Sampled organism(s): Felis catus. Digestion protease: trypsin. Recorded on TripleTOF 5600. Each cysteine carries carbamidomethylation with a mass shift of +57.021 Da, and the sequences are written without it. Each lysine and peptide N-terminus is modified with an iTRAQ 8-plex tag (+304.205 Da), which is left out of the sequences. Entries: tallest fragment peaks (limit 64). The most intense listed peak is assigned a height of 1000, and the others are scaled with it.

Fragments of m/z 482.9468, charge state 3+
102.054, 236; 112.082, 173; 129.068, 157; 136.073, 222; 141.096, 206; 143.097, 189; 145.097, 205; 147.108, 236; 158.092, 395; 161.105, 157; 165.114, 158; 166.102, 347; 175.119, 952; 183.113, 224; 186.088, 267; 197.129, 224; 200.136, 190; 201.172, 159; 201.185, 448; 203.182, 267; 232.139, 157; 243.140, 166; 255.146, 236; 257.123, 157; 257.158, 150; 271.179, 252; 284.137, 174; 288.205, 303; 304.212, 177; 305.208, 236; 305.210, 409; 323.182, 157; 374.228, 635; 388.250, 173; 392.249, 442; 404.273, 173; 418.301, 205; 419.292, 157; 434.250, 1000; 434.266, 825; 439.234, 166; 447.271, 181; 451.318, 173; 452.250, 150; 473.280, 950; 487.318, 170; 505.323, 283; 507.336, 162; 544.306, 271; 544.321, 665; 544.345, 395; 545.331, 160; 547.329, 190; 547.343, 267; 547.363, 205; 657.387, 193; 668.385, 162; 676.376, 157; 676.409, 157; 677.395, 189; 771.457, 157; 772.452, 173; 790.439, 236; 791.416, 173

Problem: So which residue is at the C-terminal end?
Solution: Arginine, i.e. R.

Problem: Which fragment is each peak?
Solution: 175.119 = y(1), 288.205 = y(2), 473.280 = y(4), 544.321 = y(5), 771.457 = y(7), 434.250 = b(1), 547.343 = b(2), 676.376 = b(3), 790.439 = b(4), 158.092 = y(1)-NH3, 271.179 = y(2)-NH3, 257.123 = int(AGQ), 102.054 = E immonium, 305.210 = cleaved tag

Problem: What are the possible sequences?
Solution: ELENLAGQLR - 99%